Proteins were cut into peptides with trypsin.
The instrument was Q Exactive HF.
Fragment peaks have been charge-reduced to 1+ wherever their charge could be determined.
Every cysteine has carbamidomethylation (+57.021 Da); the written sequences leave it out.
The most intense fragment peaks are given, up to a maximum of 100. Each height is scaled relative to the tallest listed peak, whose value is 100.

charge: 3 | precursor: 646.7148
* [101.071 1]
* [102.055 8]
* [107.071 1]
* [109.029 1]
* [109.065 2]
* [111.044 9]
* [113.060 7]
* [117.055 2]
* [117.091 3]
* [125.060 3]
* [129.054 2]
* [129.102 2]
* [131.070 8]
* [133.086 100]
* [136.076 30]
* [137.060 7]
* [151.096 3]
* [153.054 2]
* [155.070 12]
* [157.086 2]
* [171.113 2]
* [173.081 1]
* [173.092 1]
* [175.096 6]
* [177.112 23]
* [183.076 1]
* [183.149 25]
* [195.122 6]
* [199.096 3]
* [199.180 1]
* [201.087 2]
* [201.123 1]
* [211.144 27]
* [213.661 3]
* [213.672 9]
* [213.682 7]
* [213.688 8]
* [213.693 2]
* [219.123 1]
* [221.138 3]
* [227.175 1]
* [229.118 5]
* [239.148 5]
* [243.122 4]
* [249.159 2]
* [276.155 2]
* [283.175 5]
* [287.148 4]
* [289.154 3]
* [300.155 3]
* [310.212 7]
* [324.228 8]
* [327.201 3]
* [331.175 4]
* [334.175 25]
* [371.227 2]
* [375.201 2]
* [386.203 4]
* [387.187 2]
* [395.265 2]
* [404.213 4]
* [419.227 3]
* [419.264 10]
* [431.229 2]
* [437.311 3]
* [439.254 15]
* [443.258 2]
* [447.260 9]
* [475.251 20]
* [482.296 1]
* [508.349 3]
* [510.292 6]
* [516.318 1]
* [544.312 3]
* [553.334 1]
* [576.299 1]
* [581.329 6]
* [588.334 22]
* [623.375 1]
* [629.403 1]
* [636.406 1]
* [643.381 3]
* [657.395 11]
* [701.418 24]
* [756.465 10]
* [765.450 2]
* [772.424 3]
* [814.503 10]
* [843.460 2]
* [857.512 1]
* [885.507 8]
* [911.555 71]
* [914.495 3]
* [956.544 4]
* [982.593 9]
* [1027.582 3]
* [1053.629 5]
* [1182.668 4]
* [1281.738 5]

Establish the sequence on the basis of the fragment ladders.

Given a precursor m/z of 646.7148 and a charge of 3+, the neutral mass equals 1937.123 Da.

y ladder, starting at 19.018 for water plus a proton, read from the C-terminus:
y2 276.155: +257.137 = perhaps E + K, or R + T (order unknown)
y3 404.213: +128.058 = Q
y4 475.251: +71.038 = A
y5 588.334: +113.083 = L/I
y6 701.418: +113.084 = L/I
y7 814.503: +113.085 = L/I
y8 911.555: +97.052 = P
y9 982.593: +71.038 = A
y10 1053.629: +71.036 = A
y11 1182.668: +129.039 = E
y12 1281.738: +99.070 = V
Last y -> MH+ (whole peptide): 656.39 = an open gap

b series from the N-terminal end, starting value H+ (1.007):
b2 171.113: +170.106 = perhaps A + V, or G + L/I (order unknown)
b3 334.175: +163.062 = Y
b4 447.260: +113.085 = L/I
b5 544.312: +97.052 = P
b6 657.395: +113.083 = L/I
b7 756.465: +99.070 = V
b8 885.507: +129.042 = E
b9 956.544: +71.037 = A
b10 1027.582: +71.038 = A

So far the sequence reads <gap 170.106>YLPLVEAAPLLLAQ<gap 257.137>, with masses in place of the unread parts. L = Leu or Ile.

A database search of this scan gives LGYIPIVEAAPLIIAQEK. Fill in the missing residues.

170.106 = LG (calculated 170.106)
257.137 = EK (calculated 257.138)
The whole peptide comes to 1937.124 Da, against 1937.123 measured.

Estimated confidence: 0.99
Assigned peaks:
101.071 → imm. Q
102.055 → imm. E
129.102 → y1-H2O
136.076 → imm. Y
171.113 → b2
276.155 → y2
300.155 → internal VEA
310.212 → internal PIV
324.228 → internal IPI
334.175 → b3
386.203 → y3-H2O
387.187 → y3-NH3
395.265 → internal APLI
404.213 → y3
419.264 → a4
431.229 → internal GYIP
437.311 → internal PLII
439.254 → internal PIVE
447.260 → b4
475.251 → y4
508.349 → internal PLIIA
510.292 → internal PIVEA
516.318 → a5
544.312 → b5
581.329 → internal PIVEAA
588.334 → y5
629.403 → a6
636.406 → internal PLIIAQ
657.395 → b6
701.418 → y6
756.465 → b7
814.503 → y7
857.512 → a8
885.507 → b8
911.555 → y8
956.544 → b9
982.593 → y9
1027.582 → b10
1053.629 → y10
1182.668 → y11
1281.738 → y12